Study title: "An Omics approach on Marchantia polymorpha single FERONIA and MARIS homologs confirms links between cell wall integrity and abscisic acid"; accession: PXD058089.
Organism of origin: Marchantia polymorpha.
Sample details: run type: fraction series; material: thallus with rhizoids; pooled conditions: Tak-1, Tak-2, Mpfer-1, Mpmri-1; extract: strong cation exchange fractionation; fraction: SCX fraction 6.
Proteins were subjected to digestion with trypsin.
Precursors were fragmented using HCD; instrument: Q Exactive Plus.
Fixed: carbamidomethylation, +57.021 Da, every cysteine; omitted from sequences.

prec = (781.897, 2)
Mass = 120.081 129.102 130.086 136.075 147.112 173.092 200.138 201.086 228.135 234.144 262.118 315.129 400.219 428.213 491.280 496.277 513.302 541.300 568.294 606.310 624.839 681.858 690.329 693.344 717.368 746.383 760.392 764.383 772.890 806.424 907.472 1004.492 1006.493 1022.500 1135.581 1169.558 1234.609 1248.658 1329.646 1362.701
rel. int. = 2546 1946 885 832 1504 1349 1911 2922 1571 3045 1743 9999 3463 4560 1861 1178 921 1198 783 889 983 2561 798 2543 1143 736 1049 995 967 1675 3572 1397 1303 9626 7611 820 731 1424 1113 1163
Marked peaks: 129.102 (y1-H2O), 130.086 (y1-NH3), 147.112 (y1), 173.092 (a2), 200.138 (internal NL-CO), 201.086 (b2), 228.135 (internal NL), 234.144 (y2), 315.129 (b3), 400.219 (a4), 428.213 (b4), 491.280 (y4), 513.302 (a5), 541.300 (b5), 568.294 (y10²⁺), 606.310 (y5), 624.839 (y11²⁺), 681.858 (y12²⁺), 693.344 (y6), 746.383 (y13²⁺), 772.890 (precursor-H2O²⁺), 806.424 (y7), 907.472 (y8), 1004.492 (y9-H2O), 1022.500 (y9), 1135.581 (y10), 1248.658 (y11), 1329.646 (b12), 1362.701 (y12)
Sequence: AENLLDTLSDKESK
Conf.: confident
Modified residues: none | Molecular formula: C65H111N17O27 | Cleavages seen: 12 of 13 | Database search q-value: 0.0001 | Protein's organism: Marchantia polymorpha | Observed mass: 1561.779 Da